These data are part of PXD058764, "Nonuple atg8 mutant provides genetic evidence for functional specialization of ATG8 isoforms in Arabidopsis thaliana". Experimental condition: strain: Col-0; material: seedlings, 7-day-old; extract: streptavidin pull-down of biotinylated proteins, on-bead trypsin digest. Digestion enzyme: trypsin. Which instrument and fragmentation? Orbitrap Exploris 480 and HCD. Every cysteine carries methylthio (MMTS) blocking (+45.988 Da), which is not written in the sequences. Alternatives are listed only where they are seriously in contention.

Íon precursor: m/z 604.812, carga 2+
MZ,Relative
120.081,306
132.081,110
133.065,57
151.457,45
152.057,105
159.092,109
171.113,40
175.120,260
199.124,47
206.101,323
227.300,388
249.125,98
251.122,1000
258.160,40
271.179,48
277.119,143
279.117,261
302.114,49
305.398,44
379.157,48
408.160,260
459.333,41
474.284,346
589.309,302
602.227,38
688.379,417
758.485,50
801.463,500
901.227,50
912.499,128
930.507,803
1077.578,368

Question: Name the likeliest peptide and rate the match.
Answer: MFELVDWLR, secure

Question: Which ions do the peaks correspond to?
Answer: 175.120 y1; 474.284 y3; 589.309 y4; 688.379 y5; 801.463 y6; 930.507 y7; 1077.578 y8; 279.117 b2; 408.160 b3; 271.179 y2-NH3; 912.499 y7-H2O; 251.122 a2; 249.125 int FE-CO; 277.119 int FE; 302.114 int DW; 120.081 immonium F; 159.092 immonium W

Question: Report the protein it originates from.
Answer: Probable acyl-CoA dehydrogenase IBR3 (IBR3, Q8RWZ3), residues 204 to 212 (shared; other genes: 2).

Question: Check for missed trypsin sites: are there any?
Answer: Zero missed sites.

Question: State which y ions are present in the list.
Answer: y1, y3, y4, y5, y6, y7 and y8.

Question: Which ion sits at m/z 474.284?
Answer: Peak at m/z 474.284, assigned y3: the last 3 residues (WLR), charge 1+.